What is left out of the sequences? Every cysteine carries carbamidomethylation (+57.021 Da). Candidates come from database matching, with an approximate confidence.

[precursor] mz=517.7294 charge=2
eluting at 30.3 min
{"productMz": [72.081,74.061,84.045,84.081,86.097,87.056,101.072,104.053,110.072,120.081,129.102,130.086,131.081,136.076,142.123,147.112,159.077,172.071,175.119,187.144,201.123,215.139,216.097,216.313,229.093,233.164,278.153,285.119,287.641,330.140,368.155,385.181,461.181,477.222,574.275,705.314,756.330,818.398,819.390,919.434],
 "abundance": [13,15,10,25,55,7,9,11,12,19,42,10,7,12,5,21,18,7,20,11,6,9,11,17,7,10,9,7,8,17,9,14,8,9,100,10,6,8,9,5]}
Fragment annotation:
y1 +R	175.119
y4 +GMN	477.222
y5 +P	574.275
y5^2	287.641
y6 +M	705.314
b2 +TG	159.077
b3 +G	216.097
b4 +N	330.140
b5 +M	461.181
a1	74.061
a2	131.081
int(GGN)	229.093
immonium N	87.056
immonium M	104.053
Top hit: TGGNMPGMNR
Estimated probability: 99%
Next best: none found
PTMs: none
Elemental formula: C39H67N15O14S2
Explained intensity: 41%
Backbone bonds with an ion: 6 of 9
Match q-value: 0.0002
Measured neutral mass: 1033.444 Da
Residues whose order the peaks leave open: T1-G2, G7-N9

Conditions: Digestion was done with trypsin. The measurements used Q Exactive HF-X as the mass spectrometer and HCD for fragmentation.